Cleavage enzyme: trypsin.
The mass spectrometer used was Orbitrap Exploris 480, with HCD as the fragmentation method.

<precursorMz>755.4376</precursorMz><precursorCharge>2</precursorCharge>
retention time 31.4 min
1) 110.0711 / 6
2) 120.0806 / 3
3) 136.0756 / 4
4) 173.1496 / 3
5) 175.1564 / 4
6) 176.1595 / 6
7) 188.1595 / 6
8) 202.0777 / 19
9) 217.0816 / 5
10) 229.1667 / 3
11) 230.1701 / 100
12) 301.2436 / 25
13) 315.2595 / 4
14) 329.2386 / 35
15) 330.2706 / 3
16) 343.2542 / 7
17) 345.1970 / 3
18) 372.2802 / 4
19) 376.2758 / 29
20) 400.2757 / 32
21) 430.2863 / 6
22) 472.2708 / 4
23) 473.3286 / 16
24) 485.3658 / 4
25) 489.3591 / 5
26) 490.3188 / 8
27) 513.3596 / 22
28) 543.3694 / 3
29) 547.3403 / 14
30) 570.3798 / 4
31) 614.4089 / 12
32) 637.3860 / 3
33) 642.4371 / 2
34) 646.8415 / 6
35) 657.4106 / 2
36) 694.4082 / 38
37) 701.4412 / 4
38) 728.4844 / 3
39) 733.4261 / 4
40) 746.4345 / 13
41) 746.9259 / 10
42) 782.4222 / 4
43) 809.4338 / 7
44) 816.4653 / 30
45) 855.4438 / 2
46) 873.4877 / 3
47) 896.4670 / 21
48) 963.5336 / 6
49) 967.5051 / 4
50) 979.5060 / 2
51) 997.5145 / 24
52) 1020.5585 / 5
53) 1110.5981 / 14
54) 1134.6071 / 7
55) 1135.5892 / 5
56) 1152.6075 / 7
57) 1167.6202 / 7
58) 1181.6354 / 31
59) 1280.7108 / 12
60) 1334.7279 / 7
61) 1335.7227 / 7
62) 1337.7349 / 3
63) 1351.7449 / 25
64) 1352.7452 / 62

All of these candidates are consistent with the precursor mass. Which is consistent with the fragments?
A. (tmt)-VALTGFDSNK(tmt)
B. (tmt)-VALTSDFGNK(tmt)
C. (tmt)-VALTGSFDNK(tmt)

B, that is, (tmt)-VALTSDFGNK(tmt). The matched b and y ions number 12 for A, 18 for B and 12 for C.

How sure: 99%
Explained peaks: 120.08 immonium F | 230.17 whole tag | 301.24 a1 | 329.24 b1 | 372.28 a2 | 376.28 y1 | 400.28 b2 | 485.37 a3 | 490.32 y2 | 513.36 b3 | 547.34 y3 | 614.41 b4 | 694.41 y4 | 701.44 b5 | 746.43 prec-18(2+) | 746.93 prec-17(2+) | 809.43 y5 | 816.47 b6 | 896.47 y6 | 963.53 b7 | 979.51 y7-18 | 997.51 y7 | 1020.56 b8 | 1110.60 y8 | 1134.61 b9 | 1181.64 y9
Likely co-fragmented peptide: (tmt)-ISINSEFNK(tmt) (2+, m/z 755.44): 430.29 b2 | 543.37 b3 | 637.39 y3 | 657.41 b4 | 873.49 b6 | 967.51 y6 | 1167.62 y8